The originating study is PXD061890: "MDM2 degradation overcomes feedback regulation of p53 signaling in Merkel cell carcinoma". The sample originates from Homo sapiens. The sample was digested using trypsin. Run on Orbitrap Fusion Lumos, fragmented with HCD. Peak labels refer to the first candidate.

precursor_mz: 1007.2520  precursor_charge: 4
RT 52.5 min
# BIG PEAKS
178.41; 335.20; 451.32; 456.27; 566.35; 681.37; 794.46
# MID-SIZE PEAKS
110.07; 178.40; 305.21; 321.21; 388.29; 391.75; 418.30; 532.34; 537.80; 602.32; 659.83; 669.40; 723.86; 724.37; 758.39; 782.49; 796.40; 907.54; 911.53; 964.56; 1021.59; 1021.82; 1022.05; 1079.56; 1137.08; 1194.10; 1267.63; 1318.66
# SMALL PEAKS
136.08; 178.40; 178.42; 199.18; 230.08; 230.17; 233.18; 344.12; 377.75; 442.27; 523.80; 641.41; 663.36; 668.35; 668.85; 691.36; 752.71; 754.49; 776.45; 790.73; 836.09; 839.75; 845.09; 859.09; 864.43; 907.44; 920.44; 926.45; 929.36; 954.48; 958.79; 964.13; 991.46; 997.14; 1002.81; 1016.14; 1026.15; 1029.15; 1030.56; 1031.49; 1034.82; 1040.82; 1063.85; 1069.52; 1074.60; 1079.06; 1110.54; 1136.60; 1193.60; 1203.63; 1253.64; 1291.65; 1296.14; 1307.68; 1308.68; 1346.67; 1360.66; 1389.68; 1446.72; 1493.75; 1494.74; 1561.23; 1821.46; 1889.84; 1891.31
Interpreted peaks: 451.32 is y1 +K[TMTpro], 566.35 is y2 +D, 681.37 is y3 +D, 794.46 is y4 +L, 907.54 is y5 +I, 964.56 is y6 +G, 1021.59 is y7 +G, 1307.68 is y10 +GND, 1493.75 is y12 +GE, 418.30 is b1 +[TMTpro]-I, 532.34 is b2 +N, 669.40 is b3 +H, 335.20 is b3(2+), 782.49 is b4 +L, 391.75 is b4(2+), 911.53 is b5 +E, 456.27 is b5(2+), 1074.60 is b6 +Y, 537.80 is b6(2+), 1203.63 is b7 +E, 602.32 is b7(2+), 1318.66 is b8 +D, 659.83 is b8(2+), 1446.72 is b9 +Q, 723.86 is b9(2+), 1079.06 is b12(2+) +YK[TMTpro]D, 1193.60 is b14(2+) +DN, 845.09 is b15(3+) +F, 964.13 is b19(3+), 663.36 is y3-18, 776.45 is y4-18, 641.41 is a3, 754.49 is a4, 230.08 is internal-DN, 344.12 is internal-GNDG, 110.07 is imm(H), 136.08 is imm(Y), 305.21 is whole tag, 724.37 is b9(2+)+i, 1079.56 is b12(2+)+i, 1194.10 is b14(2+)+i, 1308.68 is y10+i
Top candidate: [TMTpro]-INHLEYEDQYK[TMTpro]DDNFGEGNDGGILDDK[TMTpro] [near certain]
Elemental formula: C157[13C]21H268N38[15N]6O61
Precursor mass error: +1.0 ppm
Intensity explained: 62%
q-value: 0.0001
Source protein: Double-strand-break repair protein rad21 homolog (RAD21, O60216)
Taxon: Homo sapiens
Precursor neutral mass: 4024.979 Da
Order taken from the database: Y10-D12, D13-N14, G16-E17, G18-N19